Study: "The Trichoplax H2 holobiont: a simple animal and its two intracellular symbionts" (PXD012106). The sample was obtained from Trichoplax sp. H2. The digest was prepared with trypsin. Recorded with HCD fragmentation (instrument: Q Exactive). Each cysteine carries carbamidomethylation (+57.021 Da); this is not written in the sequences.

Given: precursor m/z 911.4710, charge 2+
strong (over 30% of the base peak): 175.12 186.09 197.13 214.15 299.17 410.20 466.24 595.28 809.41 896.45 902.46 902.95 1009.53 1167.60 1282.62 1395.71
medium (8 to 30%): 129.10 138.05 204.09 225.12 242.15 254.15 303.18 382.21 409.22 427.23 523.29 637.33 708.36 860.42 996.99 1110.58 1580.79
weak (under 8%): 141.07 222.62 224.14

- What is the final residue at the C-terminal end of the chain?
  Arginine (R).

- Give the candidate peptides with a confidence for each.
  QLGQIDGTLSTIEYQR
Confidence: almost certain, 99%

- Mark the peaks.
  y1: 175.12
y2: 303.18
y3: 466.24
y4: 595.28
y5: 708.36
y6: 809.41
y7: 896.45
y8: 1009.53
y9: 1110.58
y10: 1167.60
y11: 1282.62
y12: 1395.71
y14: 1580.79
b2: 242.15
b3: 299.17
b4: 427.23
b2-H2O: 224.14
b2-NH3: 225.12
b4-H2O: 409.22
b4-NH3: 410.20
b5-NH3: 523.29
b6-H2O: 637.33
a2: 214.15
p-H2O++: 902.46
p-NH3++: 902.95
internal-GQ: 186.09